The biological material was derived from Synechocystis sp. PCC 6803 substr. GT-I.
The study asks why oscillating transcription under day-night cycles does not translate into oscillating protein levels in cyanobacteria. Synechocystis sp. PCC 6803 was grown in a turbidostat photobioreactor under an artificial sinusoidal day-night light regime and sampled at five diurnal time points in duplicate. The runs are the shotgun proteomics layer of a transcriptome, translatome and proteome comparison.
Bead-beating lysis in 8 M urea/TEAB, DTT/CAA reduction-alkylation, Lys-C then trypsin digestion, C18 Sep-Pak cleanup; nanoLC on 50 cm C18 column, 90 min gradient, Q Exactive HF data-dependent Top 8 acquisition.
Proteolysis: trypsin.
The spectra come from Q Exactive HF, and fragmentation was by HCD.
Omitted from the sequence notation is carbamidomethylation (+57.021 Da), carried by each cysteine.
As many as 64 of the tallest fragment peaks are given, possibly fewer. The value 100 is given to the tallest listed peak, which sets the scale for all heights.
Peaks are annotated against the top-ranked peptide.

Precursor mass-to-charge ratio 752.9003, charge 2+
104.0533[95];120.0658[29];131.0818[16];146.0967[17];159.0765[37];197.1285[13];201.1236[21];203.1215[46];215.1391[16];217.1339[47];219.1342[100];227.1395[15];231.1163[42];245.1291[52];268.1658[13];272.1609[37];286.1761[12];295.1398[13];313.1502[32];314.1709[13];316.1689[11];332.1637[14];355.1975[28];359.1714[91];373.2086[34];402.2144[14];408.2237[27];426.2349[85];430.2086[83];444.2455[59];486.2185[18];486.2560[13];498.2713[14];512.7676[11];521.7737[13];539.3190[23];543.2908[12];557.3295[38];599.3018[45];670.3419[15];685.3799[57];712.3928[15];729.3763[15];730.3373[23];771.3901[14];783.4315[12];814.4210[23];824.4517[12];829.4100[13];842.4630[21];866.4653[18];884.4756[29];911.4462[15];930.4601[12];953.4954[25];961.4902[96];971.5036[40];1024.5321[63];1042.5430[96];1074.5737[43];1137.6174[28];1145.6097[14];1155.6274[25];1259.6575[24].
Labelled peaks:
mz,ion
120.07,y1
219.13,y2
159.08,b2
272.16,b3
373.21,b4
444.25,b5
557.33,b6
729.38,b8
842.46,b9
971.50,b10
1042.54,b11
1155.63,b12
201.12,y2-H2O
332.16,y3-H2O
930.46,y9-H2O
355.20,b4-H2O
426.23,b5-H2O
539.32,b6-H2O
824.45,b9-H2O
953.50,b10-H2O
1024.53,b11-H2O
1137.62,b12-H2O
131.08,a2
197.13,int(LT-H2O)
203.12,int(MV-CO)
215.14,int(LT)
231.12,int(MV)
268.17,int(ALT-H2O)
286.18,int(ALT)
314.17,int(LEA)
316.17,int(ALM)
104.05,immonium M
Assignment: SALTAIGDLEALMVT (99%)
PTMs: none
Molecular formula: C65H113N15O23S
Theoretical neutral mass: 1503.7854 Da
Matched intensity: 55%
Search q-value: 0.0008
Organism: Synechocystis sp.
Observed mass: 1503.786 Da
Order not shown by the fragments: S1-A2, G7-D8